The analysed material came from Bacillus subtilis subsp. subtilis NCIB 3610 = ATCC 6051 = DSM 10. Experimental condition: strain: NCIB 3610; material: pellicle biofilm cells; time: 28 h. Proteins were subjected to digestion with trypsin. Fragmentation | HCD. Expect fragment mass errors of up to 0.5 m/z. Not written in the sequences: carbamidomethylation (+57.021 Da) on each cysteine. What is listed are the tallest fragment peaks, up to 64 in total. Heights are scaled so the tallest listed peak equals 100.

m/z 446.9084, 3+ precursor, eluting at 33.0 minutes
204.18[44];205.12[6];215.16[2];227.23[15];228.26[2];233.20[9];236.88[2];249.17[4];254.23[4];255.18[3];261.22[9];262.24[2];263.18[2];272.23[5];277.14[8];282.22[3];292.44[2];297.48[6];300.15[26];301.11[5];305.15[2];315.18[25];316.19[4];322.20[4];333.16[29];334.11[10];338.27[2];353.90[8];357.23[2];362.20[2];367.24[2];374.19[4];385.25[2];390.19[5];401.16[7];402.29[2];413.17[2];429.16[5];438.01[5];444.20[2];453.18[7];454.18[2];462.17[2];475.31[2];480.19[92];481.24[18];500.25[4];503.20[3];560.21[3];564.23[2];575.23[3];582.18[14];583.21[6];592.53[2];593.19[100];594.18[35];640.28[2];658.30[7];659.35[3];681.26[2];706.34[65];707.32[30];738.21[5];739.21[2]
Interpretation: K[+70.0419]TTVTGVEMFR
Match confidence: weak
Assignments:
227.23,y3++
300.15,b2
322.20,y2
401.16,b3
402.29,b3 isotope
453.18,y3
454.18,y3 isotope
500.25,b4
564.23,y4-H2O
582.18,y4
583.21,y4 isotope
658.30,b6
659.35,b6 isotope
681.26,y5
738.21,y6
739.21,y6 isotope